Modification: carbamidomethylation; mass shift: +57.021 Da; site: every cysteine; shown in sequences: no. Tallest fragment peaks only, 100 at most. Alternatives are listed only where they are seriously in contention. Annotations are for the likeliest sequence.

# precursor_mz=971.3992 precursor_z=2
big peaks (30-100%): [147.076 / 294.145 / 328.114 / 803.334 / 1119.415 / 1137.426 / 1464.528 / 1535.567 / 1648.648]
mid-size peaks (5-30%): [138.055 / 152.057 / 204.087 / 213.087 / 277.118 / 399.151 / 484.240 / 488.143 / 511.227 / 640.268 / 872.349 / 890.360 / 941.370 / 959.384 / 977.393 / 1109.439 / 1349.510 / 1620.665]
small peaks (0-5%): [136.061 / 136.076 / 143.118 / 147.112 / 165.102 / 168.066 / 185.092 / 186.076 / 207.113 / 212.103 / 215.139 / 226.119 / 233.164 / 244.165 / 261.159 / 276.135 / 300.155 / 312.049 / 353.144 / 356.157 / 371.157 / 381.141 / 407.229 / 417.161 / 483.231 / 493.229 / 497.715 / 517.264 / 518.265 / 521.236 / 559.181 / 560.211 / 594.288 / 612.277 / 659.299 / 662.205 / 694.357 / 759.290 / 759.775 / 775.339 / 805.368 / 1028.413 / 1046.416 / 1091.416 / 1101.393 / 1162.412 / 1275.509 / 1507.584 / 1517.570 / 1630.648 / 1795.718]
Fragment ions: y1 147.112, a2 215.139, y2-NH3 277.118, y2 294.145, a14 1620.665, b14-H2O 1630.648, b14 1648.648, b15 1795.718
Putative peptide: ELAEEQMEVEDSEEM[Oxidation]K
Probability: 35%
Runners-up: ELAEEQM[Oxidation]EVEDSEEMK, 25%
Observed mass: 1940.784 Da

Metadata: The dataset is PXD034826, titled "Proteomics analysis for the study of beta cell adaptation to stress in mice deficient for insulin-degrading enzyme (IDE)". Species of origin: Mus musculus. Cleaved with trypsin. The experiment used timsTOF as its mass spectrometer. Fragment m/z values are singly charged equivalents where a charge could be assigned, and as recorded otherwise.